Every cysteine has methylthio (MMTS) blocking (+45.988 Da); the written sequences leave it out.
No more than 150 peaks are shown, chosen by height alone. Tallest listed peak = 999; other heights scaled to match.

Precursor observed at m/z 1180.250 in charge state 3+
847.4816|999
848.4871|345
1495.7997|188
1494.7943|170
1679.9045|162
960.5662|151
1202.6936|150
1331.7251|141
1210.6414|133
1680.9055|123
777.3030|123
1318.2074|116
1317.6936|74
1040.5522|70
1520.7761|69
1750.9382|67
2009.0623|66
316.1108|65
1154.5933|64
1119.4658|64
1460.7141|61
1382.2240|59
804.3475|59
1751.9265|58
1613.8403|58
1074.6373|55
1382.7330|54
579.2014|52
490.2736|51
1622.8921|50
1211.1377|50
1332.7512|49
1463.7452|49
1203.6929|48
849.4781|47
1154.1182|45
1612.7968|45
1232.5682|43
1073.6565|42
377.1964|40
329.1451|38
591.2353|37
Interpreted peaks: y3+ at 377.1964, y4+ at 490.2736, y7+ at 847.4816, y8+ at 960.5662, y9+ at 1073.6565, y10+ at 1202.6936, y11+ at 1331.7251, y12+ at 1494.7943, y13+ at 1622.8921, y14+ at 1679.9045, y15+ at 1750.9382, y20++ at 1154.1182, y21++ at 1210.6414, b3+ at 316.1108, b7+ at 777.3030, b10+ at 1119.4658, internal-AEQ at 329.1451, internal-PSNYE at 591.2353, y7+ iso1 at 848.4871, y10+ iso1 at 1203.6929, y21++ iso1 at 1211.1377, y12+ iso1 at 1495.7997, y14+ iso1 at 1680.9055
First choice: AEDPSNYENVIDIAEQAGKYEELIPFLLMAR, 99%
PTMs: none | Theoretical neutral mass: 3537.7338 Da | Intensity explained: 74% | Backbone bonds with an ion: 15 of 30 | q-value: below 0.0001 | Protein match: Clathrin heavy chain (CHC1, P22137) | Residues: 1137-1167 | Taxon: Saccharomyces cerevisiae | Residues the ladder does not order: A1-D3, P4-Y7, E8-V10, D12-Q16, P25-L27, M29-R31

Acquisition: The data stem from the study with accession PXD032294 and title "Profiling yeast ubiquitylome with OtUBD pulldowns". Species of origin: Saccharomyces cerevisiae. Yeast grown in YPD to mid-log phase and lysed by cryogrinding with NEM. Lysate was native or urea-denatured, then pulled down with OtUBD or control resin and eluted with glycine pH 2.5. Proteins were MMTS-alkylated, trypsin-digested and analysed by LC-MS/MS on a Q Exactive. Recorded for this sample: material: whole cell lysate, affinity pulldown eluate; medium: YPD; time: mid-exponential phase. The protease used was trypsin. The instrument was Q Exactive.